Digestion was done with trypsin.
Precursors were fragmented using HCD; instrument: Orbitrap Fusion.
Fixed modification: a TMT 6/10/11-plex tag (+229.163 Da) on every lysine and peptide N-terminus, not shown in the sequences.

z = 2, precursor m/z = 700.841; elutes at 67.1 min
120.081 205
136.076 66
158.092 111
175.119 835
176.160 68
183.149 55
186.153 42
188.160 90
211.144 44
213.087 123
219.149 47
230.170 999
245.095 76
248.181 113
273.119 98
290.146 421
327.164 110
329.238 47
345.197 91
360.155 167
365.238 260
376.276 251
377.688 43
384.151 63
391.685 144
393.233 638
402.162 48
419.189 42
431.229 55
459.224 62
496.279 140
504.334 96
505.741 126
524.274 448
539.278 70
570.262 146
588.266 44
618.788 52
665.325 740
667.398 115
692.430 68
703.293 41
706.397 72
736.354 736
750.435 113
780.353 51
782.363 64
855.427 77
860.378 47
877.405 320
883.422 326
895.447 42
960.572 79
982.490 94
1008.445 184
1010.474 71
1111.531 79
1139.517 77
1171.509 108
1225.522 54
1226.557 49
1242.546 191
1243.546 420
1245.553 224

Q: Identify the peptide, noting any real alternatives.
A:
#1 YMPDFVEDR 99%

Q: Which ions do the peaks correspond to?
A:
* 120.081 = imm F
* 136.076 = imm Y
* 158.092 = y1-NH3
* 175.119 = y1
* 213.087 = internal-PD
* 230.170 = intact tag
* 273.119 = y2-NH3
* 290.146 = y2
* 360.155 = internal-PDF
* 365.238 = a1
* 393.233 = b1
* 402.162 = y3-NH3
* 419.189 = y3
* 459.224 = internal-PDFV
* 496.279 = a2
* 524.274 = b2
* 588.266 = internal-PDFVE
* 665.325 = y5
* 703.293 = internal-PDFVED
* 736.354 = b4
* 780.353 = y6
* 855.427 = a5
* 860.378 = y7-NH3
* 877.405 = y7
* 883.422 = b5
* 982.490 = b6
* 1008.445 = y8
* 1111.531 = b7
* 1226.557 = b8

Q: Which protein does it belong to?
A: Interferon-related developmental regulator 1 (Ifrd1, Q9VQI5), residues 85 to 93.

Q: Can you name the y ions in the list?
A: y1, y2, y3, y5, y6, y7 and y8.

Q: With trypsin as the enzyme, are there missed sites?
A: Missed sites: 0.